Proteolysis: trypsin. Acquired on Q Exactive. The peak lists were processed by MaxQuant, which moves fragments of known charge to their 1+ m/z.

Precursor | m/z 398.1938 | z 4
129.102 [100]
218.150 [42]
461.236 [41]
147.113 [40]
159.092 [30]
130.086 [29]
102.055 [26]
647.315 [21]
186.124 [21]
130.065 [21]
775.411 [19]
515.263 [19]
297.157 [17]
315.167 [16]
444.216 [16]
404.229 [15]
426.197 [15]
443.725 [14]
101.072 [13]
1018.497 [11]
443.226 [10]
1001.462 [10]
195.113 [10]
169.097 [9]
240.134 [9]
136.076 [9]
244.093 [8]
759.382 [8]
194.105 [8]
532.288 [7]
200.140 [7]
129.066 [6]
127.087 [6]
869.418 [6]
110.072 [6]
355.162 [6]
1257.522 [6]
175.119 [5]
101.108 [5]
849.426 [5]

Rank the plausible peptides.
  KGEEQNEKDQWAK (confidence 99%)

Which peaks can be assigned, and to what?
147.11 = y1; 218.15 = y2; 404.23 = y3; 532.29 = y4; 647.32 = y5; 775.41 = y6; 1018.50 = y8; 186.12 = b2; 315.17 = b3; 129.10 = y1-H2O; 130.09 = y1-NH3; 200.14 = y2-H2O; 194.11 = y3-NH3^2+; 515.26 = y4-NH3; 443.73 = y7-H2O^2+; 1001.46 = y8-NH3; 169.10 = b2-NH3; 297.16 = b3-H2O; 426.20 = b4-H2O; 101.11 = a1; 244.09 = int. NE; 101.07 = immonium Q; 102.06 = immonium E; 159.09 = immonium W

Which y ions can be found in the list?
y1, y2, y3, y4, y5, y6 and y8.

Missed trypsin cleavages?
Total missed: 2 (after K1 and K8).

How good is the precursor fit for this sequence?
Error -1.3 ppm vs. calculated m/z 398.1943.

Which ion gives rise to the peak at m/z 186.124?
The ion observed at m/z 186.124 is b2. It represents the first 2 residues (KG), charge 1+.